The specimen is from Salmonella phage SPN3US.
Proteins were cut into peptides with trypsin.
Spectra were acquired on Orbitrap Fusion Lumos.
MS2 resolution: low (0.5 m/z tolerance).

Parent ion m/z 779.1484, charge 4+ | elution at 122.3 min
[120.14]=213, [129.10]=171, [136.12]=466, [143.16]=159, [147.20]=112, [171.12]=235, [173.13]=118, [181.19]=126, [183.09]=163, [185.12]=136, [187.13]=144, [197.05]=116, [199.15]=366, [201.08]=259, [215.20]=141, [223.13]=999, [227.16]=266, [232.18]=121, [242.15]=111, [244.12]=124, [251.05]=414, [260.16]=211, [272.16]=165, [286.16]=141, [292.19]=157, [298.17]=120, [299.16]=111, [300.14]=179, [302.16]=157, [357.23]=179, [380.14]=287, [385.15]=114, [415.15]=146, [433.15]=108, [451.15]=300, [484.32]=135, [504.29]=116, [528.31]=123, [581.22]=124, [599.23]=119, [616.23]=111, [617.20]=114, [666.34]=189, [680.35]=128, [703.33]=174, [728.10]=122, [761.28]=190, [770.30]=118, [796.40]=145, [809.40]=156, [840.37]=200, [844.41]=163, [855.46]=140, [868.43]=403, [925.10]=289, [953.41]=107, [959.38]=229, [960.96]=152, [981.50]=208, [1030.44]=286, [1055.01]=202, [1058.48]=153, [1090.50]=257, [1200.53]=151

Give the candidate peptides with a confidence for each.
SYEAVVDGLAM[Oxidation]LIGSHC[Carbamidomethyl]EIVLHSLQDLK, probability 0.99

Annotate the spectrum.
ion	m/z
y1-18	129.10
Y immonium	136.12
y1	147.20
a2	223.13
y2-18	242.15
b2	251.05
y2	260.16
b3	380.14
b4-18	433.15
b4	451.15
y5	616.23
y6	703.33
y12^2	728.10
y13^2	796.40
y7	840.37
y15^2	868.43
y16^2	925.10
y8	953.41
y17^2	981.50
y18^2	1055.01
y19^2	1090.50

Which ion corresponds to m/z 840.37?
The m/z 840.37 peak is y7, meaning the last 7 residues (HSLQDLK), charge 1+.